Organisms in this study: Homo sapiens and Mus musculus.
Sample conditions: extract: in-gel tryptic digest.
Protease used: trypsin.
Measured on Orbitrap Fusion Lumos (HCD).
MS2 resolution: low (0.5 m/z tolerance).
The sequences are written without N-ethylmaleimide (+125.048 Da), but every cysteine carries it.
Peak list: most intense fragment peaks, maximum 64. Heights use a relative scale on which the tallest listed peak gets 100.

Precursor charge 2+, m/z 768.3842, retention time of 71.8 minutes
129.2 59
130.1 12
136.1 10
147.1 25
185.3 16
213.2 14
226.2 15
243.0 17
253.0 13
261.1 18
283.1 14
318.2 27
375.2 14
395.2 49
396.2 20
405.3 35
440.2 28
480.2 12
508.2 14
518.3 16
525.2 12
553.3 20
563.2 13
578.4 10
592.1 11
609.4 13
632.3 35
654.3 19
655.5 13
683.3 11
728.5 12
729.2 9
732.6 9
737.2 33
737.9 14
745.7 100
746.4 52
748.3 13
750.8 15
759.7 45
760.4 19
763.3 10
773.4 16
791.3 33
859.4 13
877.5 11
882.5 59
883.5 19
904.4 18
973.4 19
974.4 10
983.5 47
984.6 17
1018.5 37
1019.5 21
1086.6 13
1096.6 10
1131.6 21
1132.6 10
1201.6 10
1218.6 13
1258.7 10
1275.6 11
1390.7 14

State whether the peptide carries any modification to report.
No, there is none to report.

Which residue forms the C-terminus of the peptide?
It is lysine (K).

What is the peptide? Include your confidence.
CPNLTHLNLSGNK
Match confidence: secure

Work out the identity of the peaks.
147.1 is y_1; 261.1 is y_2; 318.2 is y_3; 405.3 is y_4; 518.3 is y_5; 632.3 is y_6; 882.5 is y_8; 983.5 is y_9; 1096.6 is y_10; 440.2 is b_3; 553.3 is b_4; 654.3 is b_5; 791.3 is b_6; 904.4 is b_7; 1018.5 is b_8; 1131.6 is b_9; 1218.6 is b_10; 1275.6 is b_11; 129.2 is y_1-H2O; 773.4 is b_6-H2O; 1201.6 is b_10-NH3; 525.2 is a_4; 759.7 is precursor-H2O^2; 883.5 is y_8 13C; 984.6 is y_9 13C; 1019.5 is b_8 13C; 1132.6 is b_9 13C

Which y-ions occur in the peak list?
y1, y2, y3, y4, y5, y6, y8, y9 and y10.

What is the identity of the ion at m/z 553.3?
Ion b_4 is the peak at m/z 553.3: the first 4 residues (CPNL), charge 1+.

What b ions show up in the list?
b3, b4, b5, b6, b7, b8, b9, b10 and b11.